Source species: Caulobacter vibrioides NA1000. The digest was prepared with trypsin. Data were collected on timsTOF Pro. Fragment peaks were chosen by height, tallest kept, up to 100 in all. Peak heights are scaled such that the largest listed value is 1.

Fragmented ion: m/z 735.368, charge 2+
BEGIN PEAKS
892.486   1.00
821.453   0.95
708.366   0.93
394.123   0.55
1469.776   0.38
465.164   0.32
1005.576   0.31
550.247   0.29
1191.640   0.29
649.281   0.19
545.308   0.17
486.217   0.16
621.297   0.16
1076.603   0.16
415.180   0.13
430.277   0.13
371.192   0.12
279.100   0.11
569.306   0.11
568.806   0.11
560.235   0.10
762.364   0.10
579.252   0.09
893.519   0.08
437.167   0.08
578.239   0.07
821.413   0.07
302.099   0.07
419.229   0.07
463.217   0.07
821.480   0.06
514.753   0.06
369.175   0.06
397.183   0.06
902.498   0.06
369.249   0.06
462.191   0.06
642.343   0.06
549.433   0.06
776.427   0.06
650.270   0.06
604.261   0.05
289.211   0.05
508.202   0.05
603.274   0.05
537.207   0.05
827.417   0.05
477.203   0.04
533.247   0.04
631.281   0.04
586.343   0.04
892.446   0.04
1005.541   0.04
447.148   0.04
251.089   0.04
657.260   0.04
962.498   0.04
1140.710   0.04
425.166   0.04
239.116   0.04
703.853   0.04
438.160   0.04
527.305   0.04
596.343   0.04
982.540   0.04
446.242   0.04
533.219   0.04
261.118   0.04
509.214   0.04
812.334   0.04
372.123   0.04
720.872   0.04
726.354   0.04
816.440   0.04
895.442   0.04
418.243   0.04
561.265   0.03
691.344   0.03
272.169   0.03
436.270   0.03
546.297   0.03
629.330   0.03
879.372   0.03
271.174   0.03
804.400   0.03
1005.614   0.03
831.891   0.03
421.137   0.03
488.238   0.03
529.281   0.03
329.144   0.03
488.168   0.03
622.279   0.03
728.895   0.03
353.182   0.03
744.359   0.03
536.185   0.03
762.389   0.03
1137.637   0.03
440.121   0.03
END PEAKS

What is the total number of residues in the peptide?
13 residues long.

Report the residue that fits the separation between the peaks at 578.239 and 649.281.
The difference is 71.042, which corresponds to alanine (A), residue mass 71.037.

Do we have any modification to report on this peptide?
None to report.

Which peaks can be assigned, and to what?
430.28 -> y(4); 545.31 -> y(5); 708.37 -> y(6); 821.45 -> y(7); 892.49 -> y(8); 1005.58 -> y(9); 1076.60 -> y(10); 1191.64 -> y(11); 279.10 -> b(2); 394.12 -> b(3); 465.16 -> b(4); 578.24 -> b(5); 649.28 -> b(6); 762.36 -> b(7); 271.17 -> y(2)-NH3; 691.34 -> y(6)-NH3; 447.15 -> b(4)-H2O; 560.24 -> b(5)-H2O; 631.28 -> b(6)-H2O; 744.36 -> b(7)-H2O; 437.17 -> a(4); 550.25 -> a(5); 726.35 -> precursor-H2O²⁺; 302.10 -> int. DDA; 369.25 -> int. ALAL; 371.19 -> int. DALA; 415.18 -> int. DDAL; 463.22 -> int. ALYD

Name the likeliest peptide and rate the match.
1) YDDALALYDAALR (high)

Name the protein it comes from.
Tetratricopeptide repeat family protein (CCNA_01396, A0A0H3C996), residues 230 to 242.

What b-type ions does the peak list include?
b2, b3, b4, b5, b6 and b7.

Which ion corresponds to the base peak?
The signal at m/z 892.486 is annotated y(8): the last 8 residues (ALYDAALR), charge 1+.